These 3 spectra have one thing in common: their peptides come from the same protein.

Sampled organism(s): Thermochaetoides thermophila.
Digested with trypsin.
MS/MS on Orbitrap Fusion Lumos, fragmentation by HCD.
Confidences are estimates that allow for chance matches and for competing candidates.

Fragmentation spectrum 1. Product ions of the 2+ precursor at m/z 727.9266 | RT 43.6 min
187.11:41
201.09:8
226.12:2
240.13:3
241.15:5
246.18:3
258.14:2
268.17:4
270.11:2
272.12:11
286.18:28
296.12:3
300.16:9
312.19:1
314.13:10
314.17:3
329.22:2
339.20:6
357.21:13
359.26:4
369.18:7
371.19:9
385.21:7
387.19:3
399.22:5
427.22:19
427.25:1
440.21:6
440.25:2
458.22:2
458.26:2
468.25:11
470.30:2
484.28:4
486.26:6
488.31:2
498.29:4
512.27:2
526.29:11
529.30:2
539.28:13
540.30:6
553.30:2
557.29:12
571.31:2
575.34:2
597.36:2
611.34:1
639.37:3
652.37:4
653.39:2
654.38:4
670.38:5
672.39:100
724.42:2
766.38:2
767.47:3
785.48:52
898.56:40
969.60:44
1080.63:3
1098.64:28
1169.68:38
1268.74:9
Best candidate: SVVAEAIIPSEIVK
Estimated confidence: high
Interpreted peaks:
187.11  b2
201.09  AE internal
246.18  y2
268.17  b3-H2O
272.12  AEA internal
286.18  b3
296.12  PSE-H2O internal
300.16  VAE internal
314.13  PSE internal
314.17  EAI internal
329.22  a4
339.20  b4-H2O
357.21  b4
359.26  y3
371.19  VAEA internal
385.21  AEAI internal
399.22  VVAE internal
427.22  IPSE internal
427.25  EAII internal
458.26  a5
468.25  b5-H2O
470.30  y4-H2O
486.26  b5
488.31  y4
526.29  PSEIV internal
529.30  a6
539.28  b6-H2O
557.29  b6
575.34  y5
652.37  b7-H2O
654.38  y6-H2O
670.38  b7
672.39  y6
767.47  y7-H2O
785.48  y7
898.56  y8
969.60  y9
1080.63  y10-H2O
1098.64  y10
1169.68  y11
1268.74  y12

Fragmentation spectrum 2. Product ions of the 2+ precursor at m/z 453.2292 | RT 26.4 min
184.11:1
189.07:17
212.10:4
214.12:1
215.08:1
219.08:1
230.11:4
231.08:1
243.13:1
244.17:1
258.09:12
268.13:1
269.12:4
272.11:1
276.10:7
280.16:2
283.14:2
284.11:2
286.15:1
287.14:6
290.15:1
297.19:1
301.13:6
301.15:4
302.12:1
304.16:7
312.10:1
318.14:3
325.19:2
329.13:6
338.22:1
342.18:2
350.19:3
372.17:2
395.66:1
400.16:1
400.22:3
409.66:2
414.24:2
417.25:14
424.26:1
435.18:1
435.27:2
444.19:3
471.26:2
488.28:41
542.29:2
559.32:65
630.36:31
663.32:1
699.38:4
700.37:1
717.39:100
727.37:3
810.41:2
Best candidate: GMSAAAIER
Estimated confidence: high
Interpreted peaks:
189.07  b2
212.10  SAA-H2O internal
214.12  AAA internal
219.08  MS internal
230.11  SAA internal
243.13  IE internal
258.09  b3-H2O
276.10  b3
280.16  y5++
286.15  y2-H2O
287.14  y2-NH3
301.15  SAAA internal
304.16  y2
329.13  b4-H2O
350.19  y7-H2O++
400.16  b5-H2O
400.22  y3-NH3
417.25  y3
471.26  y4-NH3
488.28  y4
542.29  y5-NH3
559.32  y5
630.36  y6
699.38  y7-H2O
700.37  y7-NH3
717.39  y7

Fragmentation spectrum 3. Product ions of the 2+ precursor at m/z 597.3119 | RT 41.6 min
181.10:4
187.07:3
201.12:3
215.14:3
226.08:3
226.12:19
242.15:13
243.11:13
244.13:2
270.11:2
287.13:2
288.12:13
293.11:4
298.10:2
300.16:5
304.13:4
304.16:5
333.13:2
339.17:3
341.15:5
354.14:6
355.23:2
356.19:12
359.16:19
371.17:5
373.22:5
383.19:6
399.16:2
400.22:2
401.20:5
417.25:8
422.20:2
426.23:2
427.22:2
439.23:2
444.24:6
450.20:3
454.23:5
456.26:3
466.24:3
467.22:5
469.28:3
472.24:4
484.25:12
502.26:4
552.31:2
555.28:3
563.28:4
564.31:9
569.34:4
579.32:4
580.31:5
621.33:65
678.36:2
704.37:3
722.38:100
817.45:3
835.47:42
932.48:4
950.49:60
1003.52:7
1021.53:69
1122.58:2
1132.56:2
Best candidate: ATADLTGFLER
Estimated confidence: high
Interpreted peaks:
187.07  AD internal
215.14  LT internal
226.12  b3-H2O
244.13  b3
270.11  TAD-H2O internal
287.13  y2-NH3
288.12  TAD internal
300.16  ADL internal
304.16  y2
341.15  b4-H2O
359.16  b4
400.22  y3-NH3
401.20  TADL internal
417.25  y3
444.24  a5
454.23  b5-H2O
472.24  b5
502.26  y9-H2O++
555.28  b6-H2O
564.31  y4
621.33  y5
704.37  y6-H2O
722.38  y6
817.45  y7-H2O
835.47  y7
932.48  y8-H2O
950.49  y8
1003.52  y9-H2O
1021.53  y9
1122.58  y10

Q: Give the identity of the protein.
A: 3-hydroxy-3-methylglutaryl coenzyme A reductase (CTHT_0055290, G0SBZ0, Chaetomium thermophilum).

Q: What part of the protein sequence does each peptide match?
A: ATADLTGFLER (768-778), SVVAEAIIPSEIVK (975-988), GMSAAAIER (1164-1172).

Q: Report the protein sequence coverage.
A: Covered: 34 of 1175 residues = 3%.